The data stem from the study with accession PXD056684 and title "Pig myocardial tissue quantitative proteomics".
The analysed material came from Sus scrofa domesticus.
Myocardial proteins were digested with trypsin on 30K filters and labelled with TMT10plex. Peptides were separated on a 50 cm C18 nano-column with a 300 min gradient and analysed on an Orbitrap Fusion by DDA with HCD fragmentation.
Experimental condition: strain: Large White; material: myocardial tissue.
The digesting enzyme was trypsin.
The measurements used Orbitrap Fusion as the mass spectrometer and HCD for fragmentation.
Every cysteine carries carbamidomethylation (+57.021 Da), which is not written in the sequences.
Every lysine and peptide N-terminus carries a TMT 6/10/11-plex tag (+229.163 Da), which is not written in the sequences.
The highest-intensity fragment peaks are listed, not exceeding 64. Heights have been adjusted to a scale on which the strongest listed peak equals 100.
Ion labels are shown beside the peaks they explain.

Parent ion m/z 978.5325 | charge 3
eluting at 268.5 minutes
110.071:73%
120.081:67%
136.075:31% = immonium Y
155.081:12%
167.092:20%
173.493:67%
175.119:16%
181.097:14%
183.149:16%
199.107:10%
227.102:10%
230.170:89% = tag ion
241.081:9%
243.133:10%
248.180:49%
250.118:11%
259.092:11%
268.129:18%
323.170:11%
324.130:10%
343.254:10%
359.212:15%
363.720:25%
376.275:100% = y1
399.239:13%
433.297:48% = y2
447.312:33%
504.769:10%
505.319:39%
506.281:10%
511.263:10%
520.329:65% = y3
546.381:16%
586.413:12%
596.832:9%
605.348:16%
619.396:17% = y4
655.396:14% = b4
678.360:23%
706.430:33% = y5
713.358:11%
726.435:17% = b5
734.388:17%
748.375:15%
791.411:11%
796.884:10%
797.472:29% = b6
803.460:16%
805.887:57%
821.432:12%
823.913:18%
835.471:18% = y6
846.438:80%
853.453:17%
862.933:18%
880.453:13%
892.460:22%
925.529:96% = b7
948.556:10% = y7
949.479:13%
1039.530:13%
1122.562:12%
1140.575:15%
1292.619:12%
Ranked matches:
1) SPQLAAQPSTYLAVAEELESVSGK, probability 0.90
PTMs: only the fixed ones; Elemental formula: C124[13C]8H215N29[15N]2O43; Monoisotopic mass: 2932.5799 Da; Error: -1.4 ppm; Matched intensity: 35%; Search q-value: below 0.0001; Protein's organism: Sus scrofa; Neutral mass: 2932.576 Da; Residues whose order the peaks leave open: S1-L4, P8-E17